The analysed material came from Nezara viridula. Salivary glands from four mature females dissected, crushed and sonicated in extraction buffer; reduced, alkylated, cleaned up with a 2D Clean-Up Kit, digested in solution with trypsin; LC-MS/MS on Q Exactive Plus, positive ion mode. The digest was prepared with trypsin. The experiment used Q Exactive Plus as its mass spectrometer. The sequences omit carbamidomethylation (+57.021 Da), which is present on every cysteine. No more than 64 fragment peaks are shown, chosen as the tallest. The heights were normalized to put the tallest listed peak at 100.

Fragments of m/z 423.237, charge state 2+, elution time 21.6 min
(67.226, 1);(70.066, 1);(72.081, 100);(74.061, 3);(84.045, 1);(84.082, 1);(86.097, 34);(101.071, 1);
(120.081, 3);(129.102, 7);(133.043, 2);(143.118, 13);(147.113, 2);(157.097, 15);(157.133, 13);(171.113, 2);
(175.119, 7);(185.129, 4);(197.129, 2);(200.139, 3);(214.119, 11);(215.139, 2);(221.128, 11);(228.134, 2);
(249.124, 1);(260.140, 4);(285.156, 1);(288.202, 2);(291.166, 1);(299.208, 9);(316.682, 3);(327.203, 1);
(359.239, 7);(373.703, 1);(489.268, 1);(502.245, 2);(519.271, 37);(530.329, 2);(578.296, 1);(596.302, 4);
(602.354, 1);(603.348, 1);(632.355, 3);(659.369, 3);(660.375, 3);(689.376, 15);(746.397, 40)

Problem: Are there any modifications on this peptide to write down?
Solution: No modification to report.

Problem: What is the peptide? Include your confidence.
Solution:
1) VGGICALR - 0.99

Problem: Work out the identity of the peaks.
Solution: 175.119: y1, 288.202: y2, 359.239: y3, 519.271: y4, 260.140: y4(2+), 632.355: y5, 316.682: y5(2+), 689.376: y6, 746.397: y7, 373.703: y7(2+), 157.097: b2, 214.119: b3, 327.203: b4, 502.245: y4-NH3, 129.102: a2, 299.208: a4, 143.118: internal-GI-CO, 157.133: internal-AL-CO, 171.113: internal-GI, 185.129: internal-AL, 228.134: internal-GGI, 72.081: immonium V, 86.097: immonium L/I, 133.043: immonium C(cam)

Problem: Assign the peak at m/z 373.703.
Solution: The peak at m/z 373.703 belongs to y7(2+), i.e. the last 7 residues (GGICALR), charge 2+.

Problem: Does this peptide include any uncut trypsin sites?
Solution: Zero.

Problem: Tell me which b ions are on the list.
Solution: b2, b3 and b4.